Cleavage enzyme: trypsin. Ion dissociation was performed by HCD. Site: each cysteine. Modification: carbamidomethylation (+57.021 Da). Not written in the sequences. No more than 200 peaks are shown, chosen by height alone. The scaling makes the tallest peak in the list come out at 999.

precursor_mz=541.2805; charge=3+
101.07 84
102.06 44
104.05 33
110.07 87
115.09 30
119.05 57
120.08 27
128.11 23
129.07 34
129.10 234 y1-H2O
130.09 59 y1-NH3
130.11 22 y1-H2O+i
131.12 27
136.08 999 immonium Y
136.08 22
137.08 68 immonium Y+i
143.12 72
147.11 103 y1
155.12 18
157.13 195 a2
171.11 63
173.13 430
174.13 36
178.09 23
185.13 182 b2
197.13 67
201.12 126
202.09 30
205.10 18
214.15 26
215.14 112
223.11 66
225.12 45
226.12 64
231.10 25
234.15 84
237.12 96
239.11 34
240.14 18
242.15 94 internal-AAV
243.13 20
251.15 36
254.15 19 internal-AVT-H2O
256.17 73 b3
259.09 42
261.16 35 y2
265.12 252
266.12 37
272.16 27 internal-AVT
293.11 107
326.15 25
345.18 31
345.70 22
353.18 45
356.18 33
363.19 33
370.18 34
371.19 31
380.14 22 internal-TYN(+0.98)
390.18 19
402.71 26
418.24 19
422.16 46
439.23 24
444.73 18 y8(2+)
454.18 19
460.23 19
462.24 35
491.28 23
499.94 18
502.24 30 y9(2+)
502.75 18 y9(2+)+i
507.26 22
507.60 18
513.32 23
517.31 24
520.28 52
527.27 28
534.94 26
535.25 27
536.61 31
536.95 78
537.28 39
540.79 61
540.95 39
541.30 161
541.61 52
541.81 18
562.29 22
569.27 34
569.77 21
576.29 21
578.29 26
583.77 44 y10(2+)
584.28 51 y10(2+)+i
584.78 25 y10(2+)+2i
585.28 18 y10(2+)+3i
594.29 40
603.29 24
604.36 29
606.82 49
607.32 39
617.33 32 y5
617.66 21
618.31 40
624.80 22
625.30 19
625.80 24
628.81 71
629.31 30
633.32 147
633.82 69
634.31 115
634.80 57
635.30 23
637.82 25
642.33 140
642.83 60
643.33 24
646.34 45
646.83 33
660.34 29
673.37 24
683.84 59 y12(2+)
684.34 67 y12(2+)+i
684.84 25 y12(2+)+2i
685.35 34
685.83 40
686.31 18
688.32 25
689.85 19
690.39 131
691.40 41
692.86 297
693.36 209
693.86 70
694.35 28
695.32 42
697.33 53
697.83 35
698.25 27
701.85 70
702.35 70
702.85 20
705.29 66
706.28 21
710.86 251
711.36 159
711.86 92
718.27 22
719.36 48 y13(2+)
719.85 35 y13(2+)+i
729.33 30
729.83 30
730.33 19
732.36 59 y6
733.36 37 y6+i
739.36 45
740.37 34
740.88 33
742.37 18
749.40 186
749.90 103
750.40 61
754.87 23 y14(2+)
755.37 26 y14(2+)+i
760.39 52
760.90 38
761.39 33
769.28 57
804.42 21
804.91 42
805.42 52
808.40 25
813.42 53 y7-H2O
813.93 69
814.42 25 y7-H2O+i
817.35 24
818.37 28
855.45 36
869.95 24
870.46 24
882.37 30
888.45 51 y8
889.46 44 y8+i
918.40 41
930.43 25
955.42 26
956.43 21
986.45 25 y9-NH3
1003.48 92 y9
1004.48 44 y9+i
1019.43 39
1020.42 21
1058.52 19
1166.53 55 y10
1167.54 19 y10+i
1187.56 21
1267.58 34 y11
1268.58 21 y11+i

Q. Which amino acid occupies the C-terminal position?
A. Lysine, symbol K.

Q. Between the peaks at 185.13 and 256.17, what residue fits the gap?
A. Measured gap 71.04 versus residue mass 71.04: a match to alanine (A).

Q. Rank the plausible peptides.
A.
* LAAVTYN(+0.98)GVDNNKNK	good, 90%

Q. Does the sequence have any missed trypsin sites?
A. The missed-cleavage count is 1, with no cut after K13.

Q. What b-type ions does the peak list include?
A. b2 and b3.

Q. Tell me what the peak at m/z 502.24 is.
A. mz=502.24; ion=y9(2+); description=the last 9 residues (NGVDNNKNK), charge 2+